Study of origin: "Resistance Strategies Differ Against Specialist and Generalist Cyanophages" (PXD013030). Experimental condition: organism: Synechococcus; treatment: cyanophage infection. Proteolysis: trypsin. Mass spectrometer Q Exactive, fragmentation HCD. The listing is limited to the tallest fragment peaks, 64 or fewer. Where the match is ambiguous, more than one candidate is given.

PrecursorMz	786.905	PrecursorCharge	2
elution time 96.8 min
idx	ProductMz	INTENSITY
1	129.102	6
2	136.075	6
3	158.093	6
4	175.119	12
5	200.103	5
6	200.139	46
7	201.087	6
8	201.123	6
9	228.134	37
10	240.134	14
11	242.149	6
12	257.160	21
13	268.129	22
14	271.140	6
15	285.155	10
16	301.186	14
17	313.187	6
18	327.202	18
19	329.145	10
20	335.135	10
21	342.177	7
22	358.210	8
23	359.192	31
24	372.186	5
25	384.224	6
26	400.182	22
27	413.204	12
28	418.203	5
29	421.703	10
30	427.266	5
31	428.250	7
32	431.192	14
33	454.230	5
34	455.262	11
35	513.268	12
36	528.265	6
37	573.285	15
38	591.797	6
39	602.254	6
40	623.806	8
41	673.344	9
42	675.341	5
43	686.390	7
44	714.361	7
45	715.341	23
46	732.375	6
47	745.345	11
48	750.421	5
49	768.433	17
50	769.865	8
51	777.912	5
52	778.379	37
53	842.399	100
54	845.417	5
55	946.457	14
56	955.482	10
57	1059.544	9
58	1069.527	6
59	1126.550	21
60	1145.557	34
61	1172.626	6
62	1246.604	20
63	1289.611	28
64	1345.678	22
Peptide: (cam)-AVVTPTWKEEAER (prob. 0.25)
Identified fragments: 200.139: a(2); 228.134: b(2); 1145.557: y(9); 1345.678: y(11); 1246.604: y(10); 327.202: b(3); 573.285: y(9)^2+; 175.119: y(1); 673.344: y(11)^2+; 623.806: y(10)^2+; 714.361: y(12)-17^2+; 428.250: b(4); 158.093: y(1)-17; 372.186: y(6)-18^2+